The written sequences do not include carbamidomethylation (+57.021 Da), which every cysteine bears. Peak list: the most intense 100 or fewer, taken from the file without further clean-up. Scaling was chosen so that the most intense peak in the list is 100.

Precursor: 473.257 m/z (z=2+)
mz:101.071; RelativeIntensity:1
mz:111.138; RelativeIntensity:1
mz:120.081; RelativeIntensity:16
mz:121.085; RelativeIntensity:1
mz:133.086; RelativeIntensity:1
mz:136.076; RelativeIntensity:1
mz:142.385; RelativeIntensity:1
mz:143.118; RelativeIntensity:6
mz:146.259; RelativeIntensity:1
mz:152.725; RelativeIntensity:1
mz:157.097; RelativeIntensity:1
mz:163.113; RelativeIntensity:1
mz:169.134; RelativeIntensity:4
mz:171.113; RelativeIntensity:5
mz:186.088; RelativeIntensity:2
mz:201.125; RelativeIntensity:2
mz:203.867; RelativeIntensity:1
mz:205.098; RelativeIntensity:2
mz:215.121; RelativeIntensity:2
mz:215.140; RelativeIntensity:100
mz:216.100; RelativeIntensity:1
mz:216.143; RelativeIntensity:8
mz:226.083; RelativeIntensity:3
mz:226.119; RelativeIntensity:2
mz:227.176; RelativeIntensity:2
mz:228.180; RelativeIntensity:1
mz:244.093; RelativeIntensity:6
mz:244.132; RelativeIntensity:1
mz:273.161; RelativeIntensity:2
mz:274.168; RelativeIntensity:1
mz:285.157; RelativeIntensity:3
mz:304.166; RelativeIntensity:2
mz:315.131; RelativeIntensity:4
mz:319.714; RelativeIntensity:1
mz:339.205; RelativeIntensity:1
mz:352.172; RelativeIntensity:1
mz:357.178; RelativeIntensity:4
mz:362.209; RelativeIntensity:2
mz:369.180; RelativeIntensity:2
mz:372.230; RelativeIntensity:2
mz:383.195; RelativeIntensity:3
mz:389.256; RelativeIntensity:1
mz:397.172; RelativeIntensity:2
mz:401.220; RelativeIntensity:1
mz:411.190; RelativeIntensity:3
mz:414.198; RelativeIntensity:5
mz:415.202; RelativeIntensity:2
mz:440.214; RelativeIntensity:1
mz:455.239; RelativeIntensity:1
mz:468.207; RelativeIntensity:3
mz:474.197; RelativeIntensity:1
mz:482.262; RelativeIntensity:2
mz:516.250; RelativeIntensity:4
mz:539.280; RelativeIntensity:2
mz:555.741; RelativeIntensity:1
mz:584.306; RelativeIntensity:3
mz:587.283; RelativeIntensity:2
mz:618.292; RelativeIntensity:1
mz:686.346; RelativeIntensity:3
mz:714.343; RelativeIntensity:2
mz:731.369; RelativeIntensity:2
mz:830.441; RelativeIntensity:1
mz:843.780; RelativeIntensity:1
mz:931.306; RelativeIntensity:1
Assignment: VANEIGFPV, probability 98%
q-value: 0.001
Fragment ions:
mz,ion
215.140,y(2)
362.209,y(3)
171.113,b(2)
285.157,b(3)
414.198,b(4)
584.306,b(6)
731.369,b(7)
401.220,y(4)-H2O
397.172,b(4)-NH3
714.343,b(7)-NH3
143.118,a(2)
186.088,int AN
205.098,int GF
216.100,int NE-CO
226.083,int NE-H2O
244.093,int NE
315.131,int ANE
357.178,int NEI
120.081,imm. F
121.085,imm. F isotope
216.143,y(2) isotope
415.202,b(4) isotope

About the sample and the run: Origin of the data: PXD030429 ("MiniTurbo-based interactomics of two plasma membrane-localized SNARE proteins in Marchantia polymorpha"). Sampled organism(s): Marchantia polymorpha. Protein digestion was performed with trypsin. Fragmentation was carried out by HCD, with Q Exactive as the instrument.